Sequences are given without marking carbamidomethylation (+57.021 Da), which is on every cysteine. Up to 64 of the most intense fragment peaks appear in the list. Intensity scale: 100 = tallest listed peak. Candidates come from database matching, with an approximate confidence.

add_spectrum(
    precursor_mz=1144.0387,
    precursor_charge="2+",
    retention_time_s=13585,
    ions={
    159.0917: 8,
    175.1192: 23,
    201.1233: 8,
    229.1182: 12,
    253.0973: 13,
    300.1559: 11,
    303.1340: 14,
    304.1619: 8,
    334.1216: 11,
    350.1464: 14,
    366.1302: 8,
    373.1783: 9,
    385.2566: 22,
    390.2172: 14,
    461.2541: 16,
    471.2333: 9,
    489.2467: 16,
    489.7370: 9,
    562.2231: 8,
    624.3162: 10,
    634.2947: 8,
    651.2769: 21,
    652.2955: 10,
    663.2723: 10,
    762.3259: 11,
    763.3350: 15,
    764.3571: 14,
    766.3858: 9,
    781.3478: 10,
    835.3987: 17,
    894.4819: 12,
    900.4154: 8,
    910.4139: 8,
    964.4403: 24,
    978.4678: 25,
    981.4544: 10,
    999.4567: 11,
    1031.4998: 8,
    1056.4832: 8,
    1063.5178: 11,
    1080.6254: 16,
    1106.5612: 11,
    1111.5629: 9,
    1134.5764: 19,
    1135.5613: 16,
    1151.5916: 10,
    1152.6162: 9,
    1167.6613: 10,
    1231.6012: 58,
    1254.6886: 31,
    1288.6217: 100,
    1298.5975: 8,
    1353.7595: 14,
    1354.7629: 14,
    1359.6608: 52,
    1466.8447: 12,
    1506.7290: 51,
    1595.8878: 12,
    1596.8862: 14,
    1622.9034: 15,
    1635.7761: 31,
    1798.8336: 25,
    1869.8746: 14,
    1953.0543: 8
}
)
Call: GGVGFAYEFAGPAVEALSMEER
P(correct): 0.99
Calculated monoisotopic mass: 2286.0627 Da; Mass error: +0.1 ppm; Share of listed intensity explained: 56%; Residues whose order the peaks leave open: G1-F5, P12-A13, S18-E20
Assigned peaks:
ion	m/z
y1	175.12
y2	304.16
y5	651.28
y6	764.36
y7	835.40
y8	964.44
y9	1063.52
y11	1231.60
y12	1288.62
y13	1359.66
y14	1506.73
y15	1635.78
y16	1798.83
y17	1869.87
b6	489.25
b8	781.35
b10	999.46
b11	1056.48
b6-H2O	471.23
b7-H2O	634.29
b8-H2O	763.34
b9-H2O	910.41
b10-H2O	981.45
a6	461.25
internal LS	201.12
internal VE	229.12
internal AVE	300.16
Likely co-fragmented peptide: WM(ox)AGEVELVSSPWLEAVPLR, charge 2, m/z 1143.09; its peaks: b2 334.12, y3 385.26, y9 1080.63, y10 1167.66, y11 1254.69, y12 1353.76, y13 1466.84, y14 1595.89

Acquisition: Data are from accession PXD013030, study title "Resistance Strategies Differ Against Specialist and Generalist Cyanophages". Experimental condition: organism: Synechococcus; treatment: cyanophage infection. Enzyme: trypsin. Acquisition details: instrument Q Exactive, fragmentation HCD.